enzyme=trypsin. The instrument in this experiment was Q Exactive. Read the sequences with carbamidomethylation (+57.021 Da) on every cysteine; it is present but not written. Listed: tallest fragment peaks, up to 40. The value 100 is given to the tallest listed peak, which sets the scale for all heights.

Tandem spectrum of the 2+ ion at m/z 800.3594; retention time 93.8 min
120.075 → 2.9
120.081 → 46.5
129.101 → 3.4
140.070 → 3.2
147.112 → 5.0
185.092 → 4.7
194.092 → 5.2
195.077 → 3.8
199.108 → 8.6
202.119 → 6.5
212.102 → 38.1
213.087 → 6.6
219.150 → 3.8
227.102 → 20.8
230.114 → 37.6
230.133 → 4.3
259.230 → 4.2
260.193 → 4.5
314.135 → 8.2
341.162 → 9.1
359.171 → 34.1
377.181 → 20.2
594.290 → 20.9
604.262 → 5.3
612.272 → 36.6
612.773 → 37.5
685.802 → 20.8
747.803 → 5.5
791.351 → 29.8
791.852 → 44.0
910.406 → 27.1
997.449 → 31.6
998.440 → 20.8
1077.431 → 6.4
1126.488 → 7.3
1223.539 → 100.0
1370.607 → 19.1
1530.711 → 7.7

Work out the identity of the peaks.
y1 147.11, y2 260.19, y5 594.29, y8 910.41, y9 997.45, y10 1126.49, y11 1223.54, y11 2+ 612.27, y12 1370.61, y12 2+ 685.80, b2 230.11, b3 377.18, y1-H2O 129.10, b2-H2O 212.10, b2-NH3 213.09, b3-H2O 359.17, a2 202.12, p-H2O 2+ 791.35, p-NH3 2+ 791.85, int PE-CO 199.11, int PE 227.10, int PES 314.14, imm(F) 120.08, y11 2+ isotope 612.77

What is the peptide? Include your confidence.
1) QTFPESGCVSSCLK, very strong, 99%

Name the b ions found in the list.
b2 and b3.

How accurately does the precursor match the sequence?
Since the calculated m/z is 800.3607, the error works out to -1.6 ppm.

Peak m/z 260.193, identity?
At m/z 260.193 the ion is y2, which denotes the last 2 residues (LK), charge 1+.

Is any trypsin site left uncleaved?
No site was missed.